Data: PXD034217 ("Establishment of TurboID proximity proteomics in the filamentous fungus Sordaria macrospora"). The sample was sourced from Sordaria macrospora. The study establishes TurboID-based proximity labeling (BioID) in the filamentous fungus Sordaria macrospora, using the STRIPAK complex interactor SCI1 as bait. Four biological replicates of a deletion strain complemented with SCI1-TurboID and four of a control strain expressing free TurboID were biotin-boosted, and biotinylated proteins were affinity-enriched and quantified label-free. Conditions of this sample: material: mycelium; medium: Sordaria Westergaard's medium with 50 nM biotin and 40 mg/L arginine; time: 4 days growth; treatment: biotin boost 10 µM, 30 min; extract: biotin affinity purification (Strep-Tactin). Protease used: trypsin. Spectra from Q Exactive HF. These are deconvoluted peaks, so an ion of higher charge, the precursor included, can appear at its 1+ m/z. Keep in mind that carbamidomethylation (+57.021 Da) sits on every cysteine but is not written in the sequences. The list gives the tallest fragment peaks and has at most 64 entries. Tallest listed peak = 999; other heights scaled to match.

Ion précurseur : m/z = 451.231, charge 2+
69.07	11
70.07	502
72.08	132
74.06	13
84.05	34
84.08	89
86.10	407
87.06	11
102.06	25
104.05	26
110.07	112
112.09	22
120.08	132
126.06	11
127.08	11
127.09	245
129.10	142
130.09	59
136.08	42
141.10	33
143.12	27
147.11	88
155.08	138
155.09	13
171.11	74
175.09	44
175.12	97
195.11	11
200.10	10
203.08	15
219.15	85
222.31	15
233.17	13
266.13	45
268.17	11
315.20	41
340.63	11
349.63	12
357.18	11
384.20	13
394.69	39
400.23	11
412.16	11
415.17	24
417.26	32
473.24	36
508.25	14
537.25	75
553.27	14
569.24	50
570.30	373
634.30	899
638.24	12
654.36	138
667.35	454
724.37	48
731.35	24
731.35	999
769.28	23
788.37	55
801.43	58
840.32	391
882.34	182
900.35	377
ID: IGPPGSAM(ox)R (0.95)
Molecular formula: C37H64N12O12S; Calculated mass: 900.4487 Da; Bond coverage: 5 of 8; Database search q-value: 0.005; Protein match: Biotin carboxylase (SMACR_09567, A0A8S8ZG96); Termini: one end was not made by the enzyme; Stretches of unproven order: G5-M8
Matched peaks: y1 +R 175.12, y5 537.25, y6 +P 634.30, y7 +P 731.35, y8 +G 788.37, y8 2+ 394.69, b2 +IG 171.11, b3 +P 268.17, y5-CH4SO 473.24, y6-CH4SO 570.30, y7-CH4SO 667.35, y7-H2O 2+ 357.18, y8-CH4SO 724.37, a2 143.12, int(GP-CO) 127.09, int(GP) 155.08, int(PP) 195.11, imm P 70.07, imm L/I 86.10, imm M 104.05, imm R-NH3 112.09